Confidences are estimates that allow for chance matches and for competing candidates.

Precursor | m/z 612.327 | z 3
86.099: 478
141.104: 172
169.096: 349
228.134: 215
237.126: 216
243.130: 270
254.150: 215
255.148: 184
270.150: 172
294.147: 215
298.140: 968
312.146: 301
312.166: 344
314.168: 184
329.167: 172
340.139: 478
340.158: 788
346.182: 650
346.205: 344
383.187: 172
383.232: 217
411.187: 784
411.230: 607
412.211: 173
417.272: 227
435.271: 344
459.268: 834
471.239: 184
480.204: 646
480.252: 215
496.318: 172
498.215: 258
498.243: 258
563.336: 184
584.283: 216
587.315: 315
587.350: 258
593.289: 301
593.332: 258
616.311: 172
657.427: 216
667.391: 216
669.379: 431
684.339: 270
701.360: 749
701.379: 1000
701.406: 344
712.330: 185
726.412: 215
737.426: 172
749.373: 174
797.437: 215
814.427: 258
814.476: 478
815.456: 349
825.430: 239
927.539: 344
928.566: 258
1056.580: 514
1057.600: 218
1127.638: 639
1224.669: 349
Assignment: [Gln->pyro-Glu]-QDLASLPAELINQIGNR
Certainty: confident, 99%
Chemical formula: C79H131N23O27
Monoisotopic mass: 1833.9585 Da
Matched intensity: 42%
Bond coverage: 10 of 16
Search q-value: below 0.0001
Protein match: Nucleus accumbens-associated protein 1 (NACC1, Q96RE7)
Residues the ladder does not order: Q1-A4, G15-R17
Assignments: imm. L/I = 86.099, int(PAE) = 298.140, int(AEL) = 314.168, y(3) = 346.182, b(4) = 411.187, y(4) = 459.268, b(5)-H2O = 480.204, b(5) = 498.215, y(5) = 587.315, b(6)-H2O = 593.289, y(12)++ = 669.379, y(6)-NH3 = 684.339, y(6) = 701.360, y(7)-NH3 = 797.437, y(8) = 927.539, y(9) = 1056.580, y(10) = 1127.638, y(11) = 1224.669

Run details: Organism of origin: Homo sapiens. Tryptic peptides from 4 µg cell lysate, injected onto 2 m monolithic silica C18 capillary column (100 µm i.d.), 8 h gradient at 500 nL/min, TripleTOF 5600. Recorded for this sample: material: induced pluripotent stem cells; strain: 32R1-P32. The protein sample was treated with trypsin for digestion. Spectra from TripleTOF 5600.